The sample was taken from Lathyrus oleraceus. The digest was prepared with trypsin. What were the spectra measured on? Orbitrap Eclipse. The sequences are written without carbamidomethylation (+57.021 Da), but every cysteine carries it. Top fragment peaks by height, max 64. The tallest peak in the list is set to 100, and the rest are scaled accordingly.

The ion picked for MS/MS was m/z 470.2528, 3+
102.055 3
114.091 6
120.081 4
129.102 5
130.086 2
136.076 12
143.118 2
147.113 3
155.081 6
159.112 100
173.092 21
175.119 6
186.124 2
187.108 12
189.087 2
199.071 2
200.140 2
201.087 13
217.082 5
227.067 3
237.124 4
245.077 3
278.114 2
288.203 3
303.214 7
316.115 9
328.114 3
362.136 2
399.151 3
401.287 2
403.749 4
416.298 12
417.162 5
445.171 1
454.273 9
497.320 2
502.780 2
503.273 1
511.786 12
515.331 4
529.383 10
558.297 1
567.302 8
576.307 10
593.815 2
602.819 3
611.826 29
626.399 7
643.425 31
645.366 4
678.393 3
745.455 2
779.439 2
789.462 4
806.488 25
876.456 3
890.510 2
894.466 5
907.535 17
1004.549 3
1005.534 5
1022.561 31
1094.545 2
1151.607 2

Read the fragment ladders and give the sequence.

Precursor at m/z 470.2528 and 3+, hence neutral mass 1407.737 Da.

y ions, from the C-terminus, starting at water plus a proton (19.018):
y1 147.113: +128.095 = K
y2 303.214: +156.101 = R
y3 416.298: +113.084 = L/I
y4 529.383: +113.085 = L/I
y5 643.425: +114.042 = N
y6 806.488: +163.063 = Y
y7 907.535: +101.047 = T
y8 1022.561: +115.026 = D
y9 1151.607: +129.046 = E
Interval from the last y ion to the full peptide (MH+): 257.14 = possibly E + K, or R + T

Result: <257.14>EDTYNLLRK, incomplete where a mass is shown. I and L are not distinguished.

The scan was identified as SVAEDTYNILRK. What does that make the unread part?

SVA weighs 257.138, for the gap of 257.14.
Total: 1407.736 Da calculated, 1407.737 Da from the precursor.

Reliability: 99%
What each peak is:
- 102.055: immonium E
- 129.102: y1-H2O
- 130.086: y1-NH3
- 136.076: immonium Y
- 147.113: y1
- 159.112: a2
- 173.092: int(AE-CO)
- 187.108: b2
- 189.087: int(DT-CO)
- 199.071: int(DT-H2O)
- 200.140: y3-NH3²⁺
- 201.087: int(AE)
- 217.082: int(DT)
- 227.067: int(ED-H2O)
- 245.077: int(ED)
- 278.114: int(YN)
- 303.214: y2
- 316.115: int(AED)
- 403.749: y6²⁺
- 416.298: y3
- 417.162: int(AEDT)
- 454.273: y7²⁺
- 497.320: int(NILR)
- 502.780: y8-H2O²⁺
- 503.273: y8-NH3²⁺
- 511.786: y8²⁺
- 529.383: y4
- 567.302: y9-H2O²⁺
- 576.307: y9²⁺
- 602.819: y10-H2O²⁺
- 611.826: y10²⁺
- 626.399: y5-NH3
- 643.425: y5
- 789.462: y6-NH3
- 806.488: y6
- 890.510: y7-NH3
- 907.535: y7
- 1004.549: y8-H2O
- 1005.534: y8-NH3
- 1022.561: y8
- 1151.607: y9